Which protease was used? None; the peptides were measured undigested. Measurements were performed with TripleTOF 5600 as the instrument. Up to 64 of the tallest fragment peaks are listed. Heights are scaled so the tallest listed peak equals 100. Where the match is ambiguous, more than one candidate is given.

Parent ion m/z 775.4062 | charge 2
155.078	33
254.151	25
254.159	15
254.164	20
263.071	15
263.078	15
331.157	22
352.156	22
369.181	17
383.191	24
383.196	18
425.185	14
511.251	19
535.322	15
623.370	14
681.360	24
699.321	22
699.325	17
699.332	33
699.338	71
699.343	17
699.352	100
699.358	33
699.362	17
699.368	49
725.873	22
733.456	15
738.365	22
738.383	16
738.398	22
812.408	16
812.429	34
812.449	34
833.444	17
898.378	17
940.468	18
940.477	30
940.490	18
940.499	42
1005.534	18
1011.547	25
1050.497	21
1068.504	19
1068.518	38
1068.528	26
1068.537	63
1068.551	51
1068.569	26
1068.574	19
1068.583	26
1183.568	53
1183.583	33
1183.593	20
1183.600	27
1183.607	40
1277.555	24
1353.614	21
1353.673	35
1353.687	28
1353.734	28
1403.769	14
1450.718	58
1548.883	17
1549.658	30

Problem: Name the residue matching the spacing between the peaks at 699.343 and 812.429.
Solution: A gap of 113.086 fits leucine or isoleucine (L/I), residue mass 113.084.

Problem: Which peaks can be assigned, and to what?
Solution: y3 = 331.157 | y6 = 699.343 | y7 = 812.429 | y8 = 940.490 | y9 = 1011.547 | y10 = 1068.537 | y11 = 1183.568 | y13 = 1353.673 | y14 = 1450.718 | y14^2+ = 725.873 | b3 = 254.151 | b8 = 738.383 | b14 = 1403.769 | b9-18 = 833.444 | PGLD internal = 383.196 | PGLDGA internal = 511.251

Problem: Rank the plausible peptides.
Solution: VPGLDGAQIPRDPSQ
Est. probability: 0.99

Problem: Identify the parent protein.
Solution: Fatty acid synthase (FASN, P49327), residues 1161 to 1175.

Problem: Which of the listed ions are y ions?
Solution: y3, y6, y7, y8, y9, y10, y11, y13 and y14.